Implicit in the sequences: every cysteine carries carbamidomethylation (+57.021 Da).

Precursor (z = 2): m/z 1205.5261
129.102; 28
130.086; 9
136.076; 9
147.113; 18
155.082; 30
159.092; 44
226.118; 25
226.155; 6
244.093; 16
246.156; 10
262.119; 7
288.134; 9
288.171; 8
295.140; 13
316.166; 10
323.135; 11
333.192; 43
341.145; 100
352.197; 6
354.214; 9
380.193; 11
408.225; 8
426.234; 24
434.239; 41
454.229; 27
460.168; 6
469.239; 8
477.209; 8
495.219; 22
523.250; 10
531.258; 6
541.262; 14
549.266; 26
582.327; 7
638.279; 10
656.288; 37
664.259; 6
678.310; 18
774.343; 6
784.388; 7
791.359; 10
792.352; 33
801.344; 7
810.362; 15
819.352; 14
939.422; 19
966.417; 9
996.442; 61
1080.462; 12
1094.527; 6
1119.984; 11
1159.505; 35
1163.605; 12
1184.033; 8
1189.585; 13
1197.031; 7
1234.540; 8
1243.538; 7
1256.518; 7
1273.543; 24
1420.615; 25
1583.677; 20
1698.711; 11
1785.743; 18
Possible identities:
- (carb)-KPGADLSDYFNYGFNEDTWK - fairly high
Molecular formula: C110H148N26O36; Share of listed intensity explained: 75%; Backbone bonds with an ion: 15 of 19; Protein: Pre-mRNA 3'-end-processing factor FIP1 (FIP1L1, Q6UN15); Location: 167-186; Order not fixed by the main ion series: P2-L6
Fragment assignments: 147.113 y1, 333.192 y2, 434.239 y3, 549.266 y4, 678.310 y5, 792.352 y6, 939.422 y7, 996.442 y8, 1159.505 y9, 1273.543 y10, 1420.615 y11, 1583.677 y12, 1698.711 y13, 1785.743 y14, 1119.984 y19(2+), 129.102 y1-H2O, 130.086 y1-NH3, 316.166 y2-NH3, 531.258 y4-H2O, 774.343 y6-H2O, 1256.518 y10-NH3, 380.193 b4-NH3, 495.219 b5-NH3, 810.362 b8-NH3, 1234.540 b11-NH3, 801.344 b14-NH3(2+), 1197.031 parent-NH3(2+), 155.082 PG internal, 226.118 PGA internal, 244.093 NE internal, 262.119 FN internal, 288.134 TW internal, 341.145 PGAD internal, 454.229 PGADL internal, 460.168 NEDT internal, 541.262 PGADLS internal, 136.076 imm Y, 159.092 imm W

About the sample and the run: The sample originates from Homo sapiens. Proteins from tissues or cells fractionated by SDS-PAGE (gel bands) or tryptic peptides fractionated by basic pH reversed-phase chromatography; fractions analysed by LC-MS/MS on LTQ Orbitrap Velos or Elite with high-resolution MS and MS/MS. The sample: clinical group: histologically normal; time: adult; material: monocytes; extract: basic reversed-phase peptide fractionation; method: basic reversed-phase fractionation, LTQ Orbitrap Elite; fraction: 24. Peptides were generated by digestion with trypsin. The spectra were recorded with HCD fragmentation.